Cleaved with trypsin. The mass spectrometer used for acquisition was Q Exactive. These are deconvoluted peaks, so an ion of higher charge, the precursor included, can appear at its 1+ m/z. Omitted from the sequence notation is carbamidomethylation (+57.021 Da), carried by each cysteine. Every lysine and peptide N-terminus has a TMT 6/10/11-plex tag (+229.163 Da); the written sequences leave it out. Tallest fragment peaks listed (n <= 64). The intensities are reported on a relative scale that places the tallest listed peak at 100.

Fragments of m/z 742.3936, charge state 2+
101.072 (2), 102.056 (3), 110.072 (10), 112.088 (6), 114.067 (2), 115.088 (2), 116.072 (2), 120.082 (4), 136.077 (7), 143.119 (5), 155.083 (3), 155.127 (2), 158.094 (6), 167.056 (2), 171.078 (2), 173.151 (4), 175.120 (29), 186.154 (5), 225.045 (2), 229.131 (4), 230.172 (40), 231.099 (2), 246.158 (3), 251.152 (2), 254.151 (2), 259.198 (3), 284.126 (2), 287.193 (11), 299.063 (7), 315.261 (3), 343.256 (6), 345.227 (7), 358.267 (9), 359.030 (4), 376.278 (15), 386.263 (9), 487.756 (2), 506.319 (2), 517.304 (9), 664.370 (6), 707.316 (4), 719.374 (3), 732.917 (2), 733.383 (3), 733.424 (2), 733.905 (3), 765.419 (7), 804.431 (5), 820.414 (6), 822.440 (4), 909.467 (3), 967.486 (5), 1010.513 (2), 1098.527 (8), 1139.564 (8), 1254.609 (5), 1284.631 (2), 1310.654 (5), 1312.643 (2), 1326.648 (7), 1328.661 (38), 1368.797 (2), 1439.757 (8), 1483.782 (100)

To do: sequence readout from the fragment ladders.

The precursor ion at m/z 742.3936 carries charge 2+, so its neutral mass is 1482.773 Da.

y ions read from the C-terminal end; the starting point is water plus a proton (19.018):
y1 175.120: +156.102 = R
y2 246.158: +71.038 = A
y3 345.227: +99.069 = V
y 719.374: +374.147 = a stretch of undetermined residues
y 820.414: +101.040 = T
y 967.486: +147.072 = F
y 1098.527: +131.041 = M
MH+ - last y ion: 385.25 = maybe R, or G + V, after taking off the terminal +229.16; order not shown

b series (read from the N-terminus; start 1.007, a proton):
b1 287.193: +286.186 = G with the terminal +229.16
b2 386.263: +99.070 = V
b3 517.304: +131.041 = M
b4 664.370: +147.066 = F
b5 765.419: +101.049 = T
b6 822.440: +57.021 = G
b7 909.467: +87.027 = S
b8 1010.513: +101.046 = T
b9 1139.564: +129.051 = E
MH+ less water exceeds the last b ion by 326.21, corresponding to a stretch of undetermined residues

Peptide matched to the spectrum: GVMFTGSTEVAR, computed mass 1482.770 Da.

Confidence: 99%
Interpreted peaks: {"imm(E)": 102.056, "imm(R-17)": 112.088, "imm(F)": 120.082, "y1-17": 158.094, "y1": 175.120, "y2-17": 229.131, "intact tag": 230.172, "y2": 246.158, "a1": 259.198, "b1": 287.193, "y3": 345.227, "a2": 358.267, "b2": 386.263, "b3": 517.304, "b4": 664.370, "y7": 719.374, "parent-18^2": 733.383, "b5": 765.419, "b6-18": 804.431, "y8": 820.414, "b6": 822.440, "b7": 909.467, "y9": 967.486, "b8": 1010.513, "y10": 1098.527, "b9": 1139.564, "parent": 1483.782}